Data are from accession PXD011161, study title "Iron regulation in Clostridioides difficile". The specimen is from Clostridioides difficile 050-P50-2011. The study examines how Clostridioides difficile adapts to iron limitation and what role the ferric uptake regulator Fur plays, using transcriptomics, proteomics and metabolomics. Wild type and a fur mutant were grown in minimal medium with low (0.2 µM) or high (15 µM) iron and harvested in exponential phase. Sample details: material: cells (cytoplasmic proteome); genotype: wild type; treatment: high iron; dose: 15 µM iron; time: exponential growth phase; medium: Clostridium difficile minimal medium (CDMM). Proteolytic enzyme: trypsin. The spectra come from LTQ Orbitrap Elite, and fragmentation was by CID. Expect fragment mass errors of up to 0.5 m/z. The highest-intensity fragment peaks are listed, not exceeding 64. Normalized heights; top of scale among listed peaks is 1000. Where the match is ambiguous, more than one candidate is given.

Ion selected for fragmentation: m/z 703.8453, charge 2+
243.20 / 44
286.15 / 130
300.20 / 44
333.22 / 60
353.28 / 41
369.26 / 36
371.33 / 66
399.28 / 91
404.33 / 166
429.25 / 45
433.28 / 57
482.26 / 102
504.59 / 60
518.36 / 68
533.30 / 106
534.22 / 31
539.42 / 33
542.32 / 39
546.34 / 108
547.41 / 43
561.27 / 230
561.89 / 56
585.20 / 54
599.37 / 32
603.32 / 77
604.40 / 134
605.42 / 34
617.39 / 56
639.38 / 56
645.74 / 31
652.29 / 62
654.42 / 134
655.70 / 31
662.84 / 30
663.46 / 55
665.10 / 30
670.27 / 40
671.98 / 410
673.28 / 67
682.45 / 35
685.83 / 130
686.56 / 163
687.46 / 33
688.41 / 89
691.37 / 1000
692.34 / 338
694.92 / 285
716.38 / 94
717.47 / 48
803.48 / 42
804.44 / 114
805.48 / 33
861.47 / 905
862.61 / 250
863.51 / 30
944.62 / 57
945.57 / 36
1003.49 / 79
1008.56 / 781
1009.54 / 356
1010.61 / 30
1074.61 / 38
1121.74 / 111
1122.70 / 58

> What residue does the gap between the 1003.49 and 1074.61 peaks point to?
The gap is 71.12, which matches alanine (A), residue mass 71.04.

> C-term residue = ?
The residue is lysine (K).

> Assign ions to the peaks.
b3 (286.15), y3 (333.22), a4 (371.33), b4 (399.28), y4 (404.33), a5 (518.36), y5 (533.30), y5 13C (534.22), b5 (546.34), b5 13C (547.41), y11²⁺ (561.27), b6 (603.32), y6 (604.40), y6 13C (605.42), y13²⁺ (654.42), y7-H2O (673.28), a7 (688.41), y7 (691.37), y7 13C (692.34), parent-H2O²⁺ (694.92), b7 (716.38), b7 13C (717.47), b8 (803.48), y8 (804.44), y8 13C (805.48), y9 (861.47), y9 13C (862.61), b10 (1003.49), y10 (1008.56), y10 13C (1009.54), b11 (1074.61), y11 (1121.74), y11 13C (1122.70)

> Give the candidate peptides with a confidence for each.
VGEIM[Oxidation]GISAEAGEK, very strong, 99%

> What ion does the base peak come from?
The ion y7 accounts for m/z 691.37: the last 7 residues (SAEAGEK), charge 1+.

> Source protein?
Ion-translocating oxidoreductase complex subunit B (rnfB, A0AAX3GXE2), residues 84 to 97.

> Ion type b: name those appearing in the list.
b3, b4, b5, b6, b7, b8, b10 and b11.